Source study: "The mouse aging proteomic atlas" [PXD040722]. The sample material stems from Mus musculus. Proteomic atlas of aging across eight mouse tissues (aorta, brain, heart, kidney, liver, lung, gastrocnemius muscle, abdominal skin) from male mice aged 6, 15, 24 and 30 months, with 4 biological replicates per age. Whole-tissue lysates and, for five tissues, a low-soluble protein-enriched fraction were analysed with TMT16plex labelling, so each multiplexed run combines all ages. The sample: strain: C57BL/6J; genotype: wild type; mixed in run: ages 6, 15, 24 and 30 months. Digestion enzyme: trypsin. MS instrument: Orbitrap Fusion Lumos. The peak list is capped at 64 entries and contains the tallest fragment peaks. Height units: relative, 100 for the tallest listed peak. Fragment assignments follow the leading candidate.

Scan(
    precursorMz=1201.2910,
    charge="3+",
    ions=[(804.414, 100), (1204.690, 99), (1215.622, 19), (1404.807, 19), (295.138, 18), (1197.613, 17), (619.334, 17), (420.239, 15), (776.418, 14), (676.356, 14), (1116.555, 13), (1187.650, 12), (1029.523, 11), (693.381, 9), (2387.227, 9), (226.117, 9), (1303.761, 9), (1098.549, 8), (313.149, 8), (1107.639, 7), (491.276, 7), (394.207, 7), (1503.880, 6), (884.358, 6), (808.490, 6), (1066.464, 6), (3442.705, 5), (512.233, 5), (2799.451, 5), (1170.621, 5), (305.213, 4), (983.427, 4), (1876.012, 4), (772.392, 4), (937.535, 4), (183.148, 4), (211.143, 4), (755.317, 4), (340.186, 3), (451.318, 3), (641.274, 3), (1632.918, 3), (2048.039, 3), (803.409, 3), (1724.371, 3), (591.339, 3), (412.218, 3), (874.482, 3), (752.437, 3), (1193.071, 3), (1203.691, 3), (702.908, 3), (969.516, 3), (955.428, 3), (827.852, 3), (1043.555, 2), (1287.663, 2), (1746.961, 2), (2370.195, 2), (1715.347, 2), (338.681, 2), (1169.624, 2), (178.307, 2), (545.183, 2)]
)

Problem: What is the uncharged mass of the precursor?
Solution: It comes to 3600.851 Da, via (m/z − 1.00728) × 3.

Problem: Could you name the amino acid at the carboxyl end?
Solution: Lysine, symbol K.

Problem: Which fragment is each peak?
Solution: 451.318 is y1, 808.490 is y4, 937.535 is y5, 1107.639 is y7, 1204.690 is y8, 1303.761 is y9, 1404.807 is y10, 702.908 is y10(2+), 1503.880 is y11, 752.437 is y11(2+), 1632.918 is y12, 1746.961 is y13, 1876.012 is y14, 2048.039 is y16, 2387.227 is y19, 420.239 is b1, 491.276 is b2, 619.334 is b3, 676.356 is b4, 804.414 is b5, 1029.523 is b7, 1116.555 is b8, 1215.622 is b9, 2370.195 is y19-NH3, 1098.549 is b8-H2O, 1197.613 is b9-H2O, 591.339 is a3, 776.418 is a5, 183.148 is int PI-CO, 211.143 is int PI, 226.117 is int QP, 295.138 is int PQS-H2O, 313.149 is int PQS, 340.186 is int PIE, 412.218 is int PQSV, 512.233 is int PIEGD, 641.274 is int PIEGDE, 305.213 is whole tag

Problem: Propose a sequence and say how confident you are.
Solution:
1. (+304.21)-DAQGQPQSVPIEGDENEVTVPGLESNRK(+304.21) | 99%

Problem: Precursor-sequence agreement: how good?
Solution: Against the calculated m/z of 1201.2912, the error is -0.1 ppm.